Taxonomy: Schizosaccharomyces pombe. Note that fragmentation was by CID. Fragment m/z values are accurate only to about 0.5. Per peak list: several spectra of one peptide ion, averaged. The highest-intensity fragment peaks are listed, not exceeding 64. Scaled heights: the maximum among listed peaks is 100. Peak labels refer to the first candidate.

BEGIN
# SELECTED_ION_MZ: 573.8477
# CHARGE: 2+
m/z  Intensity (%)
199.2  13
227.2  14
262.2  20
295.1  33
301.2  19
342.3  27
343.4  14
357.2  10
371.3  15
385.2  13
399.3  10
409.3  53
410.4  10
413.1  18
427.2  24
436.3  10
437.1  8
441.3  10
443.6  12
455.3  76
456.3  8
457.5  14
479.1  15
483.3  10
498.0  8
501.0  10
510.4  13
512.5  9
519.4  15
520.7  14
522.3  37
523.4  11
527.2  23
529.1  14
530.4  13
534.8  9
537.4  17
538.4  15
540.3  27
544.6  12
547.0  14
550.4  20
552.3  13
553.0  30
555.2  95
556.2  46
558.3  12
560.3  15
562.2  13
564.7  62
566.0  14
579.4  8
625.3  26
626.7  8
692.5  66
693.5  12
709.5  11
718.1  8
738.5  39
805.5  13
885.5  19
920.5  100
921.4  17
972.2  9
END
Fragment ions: 262.2 is y_2 +SR, 409.3 is y_3 +F, 522.3 is y_4 +L, 579.4 is y_5 +G, 692.5 is y_6 +I, 805.5 is y_7 +L, 920.5 is y_8 +D, 227.2 is b_2 +LI, 342.3 is b_3 +D, 455.3 is b_4 +L, 738.5 is b_7 +IGL, 885.5 is b_8 +F, 550.4 is b_5-H2O, 199.2 is a_2, 564.7 is precursor-H2O^2, 410.4 is y_3 iso1, 456.3 is b_4 iso1, 523.4 is y_4 iso1, 693.5 is y_6 iso1, 921.4 is y_8 iso1
Match: LIDLIGLFSR
ID confidence: secure
Other candidates: none in contention
Modified residues: none; Molecular formula: C54H91N13O14; Calculated monoisotopic mass: 1145.6808 Da; Source protein: Sister chromatid cohesion protein mis4 (mis4, Q09725); Residues: 1150-1159; Species: Schizosaccharomyces pombe